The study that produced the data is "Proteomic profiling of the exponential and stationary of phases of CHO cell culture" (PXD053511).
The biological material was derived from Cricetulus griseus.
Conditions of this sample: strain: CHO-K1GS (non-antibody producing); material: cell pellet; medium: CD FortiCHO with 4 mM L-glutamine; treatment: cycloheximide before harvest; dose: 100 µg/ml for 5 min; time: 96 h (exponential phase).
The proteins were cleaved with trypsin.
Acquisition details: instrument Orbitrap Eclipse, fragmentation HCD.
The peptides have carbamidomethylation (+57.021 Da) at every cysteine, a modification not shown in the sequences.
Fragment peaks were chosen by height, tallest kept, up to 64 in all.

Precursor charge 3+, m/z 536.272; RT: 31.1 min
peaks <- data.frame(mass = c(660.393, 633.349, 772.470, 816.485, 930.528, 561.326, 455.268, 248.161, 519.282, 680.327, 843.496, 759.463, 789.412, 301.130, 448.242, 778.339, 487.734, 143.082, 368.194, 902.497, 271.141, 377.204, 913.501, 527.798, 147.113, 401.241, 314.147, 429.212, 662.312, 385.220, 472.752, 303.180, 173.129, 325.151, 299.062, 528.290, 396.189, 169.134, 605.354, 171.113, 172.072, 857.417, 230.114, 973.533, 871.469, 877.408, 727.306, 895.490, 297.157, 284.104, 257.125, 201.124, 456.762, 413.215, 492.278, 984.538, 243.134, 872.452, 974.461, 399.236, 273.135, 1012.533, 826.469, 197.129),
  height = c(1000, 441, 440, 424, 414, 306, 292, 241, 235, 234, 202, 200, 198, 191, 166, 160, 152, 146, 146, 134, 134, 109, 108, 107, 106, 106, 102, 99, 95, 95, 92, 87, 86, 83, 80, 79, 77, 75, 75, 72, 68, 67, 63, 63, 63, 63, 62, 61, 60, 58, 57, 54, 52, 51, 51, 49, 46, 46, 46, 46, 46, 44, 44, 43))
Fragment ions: 147.113 (y1) | 248.161 (y2) | 778.339 (y6) | 877.408 (y7) | 974.461 (y8) | 487.734 (y8^2) | 243.134 (b2) | 399.236 (b3) | 633.349 (b5) | 472.752 (b8^2) | 680.327 (b11^2) | 230.114 (y4-H2O^2) | 605.354 (a5)
Putative IDs: {"IERPHPVDWNDTK": "99%"}
Mods: none; Chemical formula: C71H107N21O22; Share of listed intensity explained: 20%; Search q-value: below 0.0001; Measured neutral mass: 1605.794 Da
Another precursor seems to contribute: AANGVVLATEK (2+, m/z 536.80): 143.082 (b2) | 257.125 (b3) | 314.147 (b4) | 377.204 (y3) | 413.215 (b5) | 448.242 (y4) | 561.326 (y5) | 660.393 (y6) | 759.463 (y7) | 816.485 (y8) | 930.528 (y9)